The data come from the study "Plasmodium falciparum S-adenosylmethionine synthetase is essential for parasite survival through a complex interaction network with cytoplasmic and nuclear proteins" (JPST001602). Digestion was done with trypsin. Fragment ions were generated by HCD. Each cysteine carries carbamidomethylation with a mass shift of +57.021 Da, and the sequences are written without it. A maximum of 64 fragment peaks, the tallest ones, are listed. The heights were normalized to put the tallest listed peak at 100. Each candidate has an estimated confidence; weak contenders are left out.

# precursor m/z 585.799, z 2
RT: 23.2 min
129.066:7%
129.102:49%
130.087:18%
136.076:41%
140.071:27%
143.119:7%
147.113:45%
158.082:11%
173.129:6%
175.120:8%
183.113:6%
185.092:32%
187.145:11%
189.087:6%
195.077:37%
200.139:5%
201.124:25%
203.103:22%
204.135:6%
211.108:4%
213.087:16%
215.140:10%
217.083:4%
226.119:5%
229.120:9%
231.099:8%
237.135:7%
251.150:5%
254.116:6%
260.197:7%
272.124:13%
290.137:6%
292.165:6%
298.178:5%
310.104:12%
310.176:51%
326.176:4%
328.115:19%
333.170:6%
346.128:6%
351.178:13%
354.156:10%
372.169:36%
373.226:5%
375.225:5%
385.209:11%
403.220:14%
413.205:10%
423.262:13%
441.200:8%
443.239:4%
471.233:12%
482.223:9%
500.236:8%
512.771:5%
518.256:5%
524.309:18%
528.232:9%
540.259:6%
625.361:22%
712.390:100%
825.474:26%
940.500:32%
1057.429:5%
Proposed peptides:
  ETDLSTTIYK	99%
Modified residues: none
Molecular formula: C51H83N11O20
Calculated mass: 1169.5816 Da
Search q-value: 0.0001
Precursor neutral mass: 1169.583 Da
Order not fixed by the main ion series: E1-T2
Assignments: y_6 (712.390); y_2 (310.176); y_1-H2O (129.102); y_1 (147.113); imm(Y) (136.076); y_8 (940.500); y_7 (825.474); internal LS (201.124); y_5 (625.361); a_2 (203.103); b_3-H2O (328.115); y_4 (524.309); y_1-NH3 (130.087); b_2-H2O (213.087); internal LSTT (403.220); internal STT-H2O (272.124); y_3 (423.262); internal TI-CO (187.145); internal TI (215.140); internal DL (229.120); b_5-H2O (528.232); b_4-H2O (441.200); b_2 (231.099); b_3 (346.128); y_2-H2O (292.165); internal LS-CO (173.129); internal LS-H2O (183.113); internal ST (189.087); internal STT (290.137); y_9-NH3++ (512.771); internal TD (217.083)